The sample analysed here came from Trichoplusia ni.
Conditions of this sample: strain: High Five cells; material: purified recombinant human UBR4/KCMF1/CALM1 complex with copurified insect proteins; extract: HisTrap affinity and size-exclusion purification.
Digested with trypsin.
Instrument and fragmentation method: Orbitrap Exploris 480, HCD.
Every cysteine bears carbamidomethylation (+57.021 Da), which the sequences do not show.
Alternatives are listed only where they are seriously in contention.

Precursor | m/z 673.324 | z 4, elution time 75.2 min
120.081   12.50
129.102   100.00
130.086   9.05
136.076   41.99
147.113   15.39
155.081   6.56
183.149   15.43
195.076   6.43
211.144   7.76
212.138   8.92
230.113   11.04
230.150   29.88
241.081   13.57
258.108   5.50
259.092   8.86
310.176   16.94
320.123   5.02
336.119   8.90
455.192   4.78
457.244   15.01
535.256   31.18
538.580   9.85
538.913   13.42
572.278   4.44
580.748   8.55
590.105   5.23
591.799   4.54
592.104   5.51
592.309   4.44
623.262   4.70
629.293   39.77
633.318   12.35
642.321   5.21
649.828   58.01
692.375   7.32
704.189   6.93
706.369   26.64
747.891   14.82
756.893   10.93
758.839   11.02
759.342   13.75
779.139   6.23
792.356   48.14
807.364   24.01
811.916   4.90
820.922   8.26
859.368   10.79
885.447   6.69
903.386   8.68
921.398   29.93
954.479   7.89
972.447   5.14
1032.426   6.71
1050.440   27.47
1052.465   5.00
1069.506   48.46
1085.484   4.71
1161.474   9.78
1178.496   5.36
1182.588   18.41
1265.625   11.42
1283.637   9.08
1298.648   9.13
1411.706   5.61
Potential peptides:
1. TKPIWTRNADDITQEEYGDFYK - 99%
PTMs: none | Theoretical neutral mass: 2689.2660 Da | Explained intensity: 68% | Bond coverage: 12 of 21 | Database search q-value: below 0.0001 | Protein's organism: Trichoplusia ni | Neutral mass: 2689.267 Da | Order taken from the database: T1-K2, P3-D10, G18-D19
Explained peaks:
120.081   12.50 <immonium F>
129.102   100.00 <y(1)-18>
130.086   9.05 <y(1)-17>
136.076   41.99 <immonium Y>
147.113   15.39 <y(1)>
155.081   6.56 <n/a>
183.149   15.43 <PI-28 internal>
195.076   6.43 <n/a>
211.144   7.76 <PI internal>
212.138   8.92 <b(2)-18>
230.113   11.04 <TQ internal>
230.150   29.88 <b(2)>
241.081   13.57 <EE-18 internal>
258.108   5.50 <QE internal>
259.092   8.86 <EE internal>
310.176   16.94 <y(2)>
320.123   5.02 <GDF internal>
336.119   8.90 <YGD internal>
455.192   4.78 <n/a>
457.244   15.01 <y(3)>
535.256   31.18 <n/a>
538.580   9.85 <n/a>
538.913   13.42 <n/a>
572.278   4.44 <n/a>
580.748   8.55 <y(9)-18(2+)>
590.105   5.23 <n/a>
591.799   4.54 <n/a>
592.104   5.51 <n/a>
592.309   4.44 <b(10)(2+)>
623.262   4.70 <n/a>
629.293   39.77 <y(5)>
633.318   12.35 <n/a>
642.321   5.21 <n/a>
649.828   58.01 <b(11)(2+)>
692.375   7.32 <n/a>
704.189   6.93 <n/a>
706.369   26.64 <b(12)(2+)>
747.891   14.82 <b(13)-18(2+)>
756.893   10.93 <b(13)(2+)>
758.839   11.02 <n/a>
759.342   13.75 <n/a>
779.139   6.23 <n/a>
792.356   48.14 <y(6)>
807.364   24.01 <n/a>
811.916   4.90 <b(14)-18(2+)>
820.922   8.26 <b(14)(2+)>
859.368   10.79 <n/a>
885.447   6.69 <b(15)(2+)>
903.386   8.68 <y(7)-18>
921.398   29.93 <y(7)>
954.479   7.89 <n/a>
972.447   5.14 <n/a>
1032.426   6.71 <y(8)-18>
1050.440   27.47 <y(8)>
1052.465   5.00 <n/a>
1069.506   48.46 <n/a>
1085.484   4.71 <n/a>
1161.474   9.78 <y(9)-17>
1178.496   5.36 <y(9)>
1182.588   18.41 <n/a>
1265.625   11.42 <n/a>
1283.637   9.08 <n/a>
1298.648   9.13 <b(11)>
1411.706   5.61 <n/a>